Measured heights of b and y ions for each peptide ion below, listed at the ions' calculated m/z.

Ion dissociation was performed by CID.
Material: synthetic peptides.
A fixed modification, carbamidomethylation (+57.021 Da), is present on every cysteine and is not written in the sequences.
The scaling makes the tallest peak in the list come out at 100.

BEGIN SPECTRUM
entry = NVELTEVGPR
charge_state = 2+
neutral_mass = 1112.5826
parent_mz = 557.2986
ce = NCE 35
# Ion m/z	RA	Annotation
175.119	1.1	y1
214.119	25.9	b2
272.172	14.1	y2
329.193	34.1	y3
343.161	17.8	b3
428.262	22.0	y4
450.743	2.0	y8^2
456.245	20.7	b4
500.277	3.8	y9^2
658.352	36.8	y6
686.336	9.1	b6
771.436	30.5	y7
785.404	22.5	b7
842.425	12.2	b8
900.479	100.0	y8
939.478	0.4	b9
999.547	0.3	y9
END SPECTRUM

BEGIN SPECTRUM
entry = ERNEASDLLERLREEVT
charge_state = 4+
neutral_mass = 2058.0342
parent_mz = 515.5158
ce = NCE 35
# Ion m/z	RA	Annotation
219.134	0.4	y2
265.122	1.0	b4^2
300.640	9.1	b5^2
317.164	0.6	y5^2
344.156	2.7	b6^2
344.521	2.7	y8^3
348.177	0.1	y3
373.706	0.1	y6^2
382.216	4.3	y9^3
400.194	0.9	b3
401.670	3.1	b7^2
419.910	1.8	y10^3
438.553	0.3	b11^3
451.756	2.4	y7^2
458.212	4.9	b8^2
458.253	4.9	y11^3
476.248	0.9	b12^3
477.219	1.8	y4
487.263	8.3	y12^3
510.942	0.5	y13^3
528.281	0.4	b13^3
529.237	4.7	b4
553.956	0.2	y14^3
571.296	0.5	b14^3
572.820	15.8	y9^2
579.275	0.2	b10^2
591.971	0.4	y15^3
600.274	4.7	b5
614.310	6.5	b15^3
629.362	15.3	y10^2
633.320	0.5	y5
647.333	100.0	b16^3
657.326	0.5	b11^2
686.875	15.7	y11^2
687.306	15.0	b6
713.868	0.9	b12^2
730.391	75.6	y12^2
746.404	0.2	y6
765.910	4.3	y13^2
802.333	1.3	b7
830.431	0.1	y14^2
902.505	0.1	y7
915.417	0.2	b8
END SPECTRUM

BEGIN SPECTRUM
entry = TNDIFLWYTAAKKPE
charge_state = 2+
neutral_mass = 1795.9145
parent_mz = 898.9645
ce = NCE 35
# Ion m/z	RA	Annotation
331.125	18.9	b3
373.208	28.2	y3
444.209	9.3	b4
454.248	0.5	y8^2
501.303	14.9	y4
547.287	4.3	y9^2
572.340	14.2	y5
591.277	10.8	b5
603.830	3.8	y10^2
643.377	14.0	y6
677.364	13.6	y11^2
704.361	15.3	b6
733.906	20.7	y12^2
744.425	30.5	y7
776.912	4.1	b13^2
791.419	20.4	y13^2
825.438	19.1	b14^2
848.441	3.1	y14^2
890.441	30.4	b7
907.488	18.1	y8
1053.504	10.9	b8
1093.568	74.5	y9
1154.552	5.0	b9
1206.652	38.8	y10
1225.589	9.0	b10
1296.626	20.6	b11
1353.720	35.9	y11
1424.721	8.4	b12
1466.804	2.7	y12
1552.816	100.0	b13
1581.831	2.0	y13
1695.874	0.2	y14
END SPECTRUM

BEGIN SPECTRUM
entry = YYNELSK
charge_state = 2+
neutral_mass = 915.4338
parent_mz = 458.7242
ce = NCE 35
# Ion m/z	RA	Annotation
147.113	1.3	y1
234.145	5.2	y2
295.661	0.1	y5^2
327.134	23.3	b2
347.229	3.5	y3
377.193	0.4	y6^2
441.177	4.7	b3
476.271	4.4	y4
570.219	2.3	b4
590.314	100.0	y5
683.304	2.4	b5
753.378	18.7	y6
770.336	1.3	b6
END SPECTRUM

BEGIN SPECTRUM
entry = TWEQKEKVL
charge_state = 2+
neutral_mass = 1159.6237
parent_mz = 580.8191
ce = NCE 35
# Ion m/z	RA	Annotation
231.170	5.4	y2
288.134	24.0	b2
308.705	0.1	y5^2
359.265	3.3	y3
372.734	0.2	y6^2
401.690	0.2	b6^2
417.177	5.0	b3
437.256	1.5	y7^2
465.738	12.3	b7^2
488.308	4.1	y4
515.272	100.0	b8^2
530.295	5.8	y8^2
545.235	3.1	b4
616.403	5.0	y5
673.330	2.1	b5
744.461	7.7	y6
802.373	8.0	b6
873.504	27.1	y7
930.468	17.0	b7
1029.536	1.2	b8
1059.583	0.2	y8
END SPECTRUM

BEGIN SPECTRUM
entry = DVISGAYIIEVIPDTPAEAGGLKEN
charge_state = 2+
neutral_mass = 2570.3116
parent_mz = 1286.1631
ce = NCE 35
# Ion m/z	RA	Annotation
390.198	0.8	y3
415.219	0.1	b4
472.240	0.1	b5
503.282	0.3	y4
543.277	1.2	b6
560.304	1.0	y5
601.288	0.2	y12^2
617.325	3.2	y6
688.362	5.9	y7
706.341	4.3	b7
706.357	4.3	y14^2
817.405	3.9	y8
819.425	10.3	b8
820.412	4.8	y16^2
888.442	0.7	y9
932.509	11.1	b9
933.496	5.9	y18^2
985.495	14.4	y10
1015.028	0.6	y19^2
1050.547	0.5	y20^2
1061.551	16.1	b10
1086.543	15.5	y11
1122.573	0.7	y22^2
1155.615	0.5	b23^2
1160.620	56.4	b11
1179.115	0.3	y23^2
1201.570	2.8	y12
1220.136	0.8	b24^2
1228.650	0.9	y24^2
1273.704	6.6	b12
1298.622	100.0	y13
1370.757	0.6	b13
1411.706	33.5	y14
1485.784	0.5	b14
1510.775	8.2	y15
1586.831	3.4	b15
1639.817	9.7	y16
1683.884	0.1	b16
1752.901	5.6	y17
1754.921	2.6	b17
1865.985	2.0	y18
1883.964	1.0	b18
1955.001	1.5	b19
END SPECTRUM